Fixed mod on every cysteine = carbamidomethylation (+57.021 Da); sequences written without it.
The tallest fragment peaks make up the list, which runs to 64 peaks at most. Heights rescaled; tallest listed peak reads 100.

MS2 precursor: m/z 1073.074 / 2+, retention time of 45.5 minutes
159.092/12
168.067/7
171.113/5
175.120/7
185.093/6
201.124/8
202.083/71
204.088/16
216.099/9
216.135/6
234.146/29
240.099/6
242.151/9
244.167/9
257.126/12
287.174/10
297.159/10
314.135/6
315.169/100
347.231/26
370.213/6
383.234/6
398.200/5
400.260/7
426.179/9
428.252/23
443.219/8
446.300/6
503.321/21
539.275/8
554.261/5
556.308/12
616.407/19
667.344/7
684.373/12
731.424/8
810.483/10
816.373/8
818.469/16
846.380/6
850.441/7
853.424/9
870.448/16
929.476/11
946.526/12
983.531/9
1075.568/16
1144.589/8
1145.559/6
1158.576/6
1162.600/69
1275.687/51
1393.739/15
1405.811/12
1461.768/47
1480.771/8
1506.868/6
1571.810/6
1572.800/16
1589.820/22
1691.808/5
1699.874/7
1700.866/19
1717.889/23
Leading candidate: SNLIQQWLSEQSDLGVISK, probability 99%
Mods: none
Elemental formula: C94H153N25O32
Calculated mass: 2144.1113 Da
Bond coverage: 15 of 18
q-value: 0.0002
Taxon: Equus caballus
Observed mass: 2144.133 Da
Stretches of unproven order: S1-N2, S12-D13, S18-K19
Peak assignments: 159.092 is immonium W, 171.113 is internal LG, 201.124 is internal LS, 202.083 is b2, 216.099 is internal QS, 216.135 is y2-H2O, 234.146 is y2, 242.151 is internal IQ, 257.126 is internal QQ, 287.174 is a3, 297.159 is b3-H2O, 315.169 is b3, 347.231 is y3, 370.213 is internal IQQ, 400.260 is a4, 428.252 is b4, 446.300 is y4, 503.321 is y5, 556.308 is b5, 616.407 is y6, 667.344 is b6-NH3, 684.373 is b6, 818.469 is y8, 850.441 is y15-H2O++, 853.424 is b7-NH3, 870.448 is b7, 946.526 is y9, 983.531 is b8, 1075.568 is y10, 1144.589 is y11-H2O, 1162.600 is y11, 1275.687 is y12, 1461.768 is y13, 1571.810 is y14-H2O, 1572.800 is y14-NH3, 1589.820 is y14, 1699.874 is y15-H2O, 1700.866 is y15-NH3, 1717.889 is y15

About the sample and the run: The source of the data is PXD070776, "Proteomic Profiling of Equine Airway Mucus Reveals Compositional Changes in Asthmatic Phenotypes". Sample organism: Equus caballus. Conditions of this sample: material: airway mucus from bronchoalveolar lavage fluid; extract: Alcian Blue precipitated mucus pellet, FASP tryptic digest. Enzyme: trypsin. Fragmentation by HCD; spectra measured on Q Exactive HF.